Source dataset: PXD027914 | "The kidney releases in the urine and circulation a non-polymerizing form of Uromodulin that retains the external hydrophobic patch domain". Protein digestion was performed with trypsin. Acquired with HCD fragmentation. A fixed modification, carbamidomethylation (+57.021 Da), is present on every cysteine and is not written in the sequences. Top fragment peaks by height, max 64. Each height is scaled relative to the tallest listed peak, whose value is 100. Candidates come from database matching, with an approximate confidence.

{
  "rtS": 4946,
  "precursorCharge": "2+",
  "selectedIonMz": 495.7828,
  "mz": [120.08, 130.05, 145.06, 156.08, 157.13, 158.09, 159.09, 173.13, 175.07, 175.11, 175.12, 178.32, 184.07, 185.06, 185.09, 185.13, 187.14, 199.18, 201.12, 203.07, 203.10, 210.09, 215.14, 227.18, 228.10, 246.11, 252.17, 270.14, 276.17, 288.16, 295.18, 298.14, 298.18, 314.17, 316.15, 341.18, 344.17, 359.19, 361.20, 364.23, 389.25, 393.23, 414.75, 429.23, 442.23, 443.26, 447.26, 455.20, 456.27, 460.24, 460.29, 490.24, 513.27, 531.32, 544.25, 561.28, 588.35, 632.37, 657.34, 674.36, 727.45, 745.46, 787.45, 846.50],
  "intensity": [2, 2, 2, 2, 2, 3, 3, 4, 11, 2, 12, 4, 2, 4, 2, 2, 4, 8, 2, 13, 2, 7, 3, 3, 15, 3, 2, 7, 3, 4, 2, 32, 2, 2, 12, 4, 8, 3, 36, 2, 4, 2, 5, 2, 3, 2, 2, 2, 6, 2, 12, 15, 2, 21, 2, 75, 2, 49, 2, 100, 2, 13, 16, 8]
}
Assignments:
y1	175.12
y2	276.17
y3	389.25
y4	460.29
y5	531.32
y6	632.37
y7	745.46
y8	846.50
b1	145.06
b2	246.11
b3	359.19
b4	460.24
y1-NH3	158.09
y4-NH3	443.26
y7-H2O	727.45
y7-H2O++	364.23
y8-H2O++	414.75
b2-H2O	228.10
b3-H2O	341.18
b4-H2O	442.23
b5-H2O	513.27
Interpretation: [Carbamyl]-TTLTAALTR
Est. probability: 0.90
Molecular formula: C41H75N13O15
Theoretical neutral mass: 989.5506 Da
Precursor error: +0.5 ppm
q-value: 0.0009
Observed mass: 989.551 Da
Stretches of unproven order: none